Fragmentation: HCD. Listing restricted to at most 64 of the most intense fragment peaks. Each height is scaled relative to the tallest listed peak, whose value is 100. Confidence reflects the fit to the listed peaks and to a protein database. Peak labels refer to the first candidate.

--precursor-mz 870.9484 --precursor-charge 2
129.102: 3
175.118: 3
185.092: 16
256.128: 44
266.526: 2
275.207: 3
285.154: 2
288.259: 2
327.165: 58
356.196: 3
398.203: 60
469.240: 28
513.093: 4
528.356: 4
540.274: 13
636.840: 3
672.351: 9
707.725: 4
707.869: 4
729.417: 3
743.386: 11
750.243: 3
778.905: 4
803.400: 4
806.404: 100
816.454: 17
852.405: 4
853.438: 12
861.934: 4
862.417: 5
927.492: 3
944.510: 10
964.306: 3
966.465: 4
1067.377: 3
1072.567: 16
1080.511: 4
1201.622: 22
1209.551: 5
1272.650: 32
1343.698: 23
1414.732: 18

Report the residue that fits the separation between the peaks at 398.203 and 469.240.
Between the peaks lies a gap of 71.037, matching alanine (A), for which the residue mass is 71.037.

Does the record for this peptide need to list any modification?
Yes: acetylation on the N-terminus.

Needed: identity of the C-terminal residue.
K (lysine).

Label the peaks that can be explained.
[(129.102, "y1-H2O"), (185.092, "b2"), (256.128, "b3"), (275.207, "y2"), (285.154, "AAAA internal"), (327.165, "b4"), (398.203, "b5"), (469.240, "b6"), (528.356, "y5"), (540.274, "b7"), (636.840, "y12^2+"), (672.351, "y13^2+"), (707.869, "y14^2+"), (729.417, "y7"), (743.386, "y15^2+"), (778.905, "y16^2+"), (816.454, "y8"), (861.934, "precursor-H2O^2+"), (927.492, "y9-NH3"), (944.510, "y9"), (1072.567, "y10"), (1201.622, "y11"), (1272.650, "y12"), (1343.698, "y13"), (1414.732, "y14")]

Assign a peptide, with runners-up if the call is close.
  [+42.0106]-AAAAAAAEQQSSNGPVKK 0.99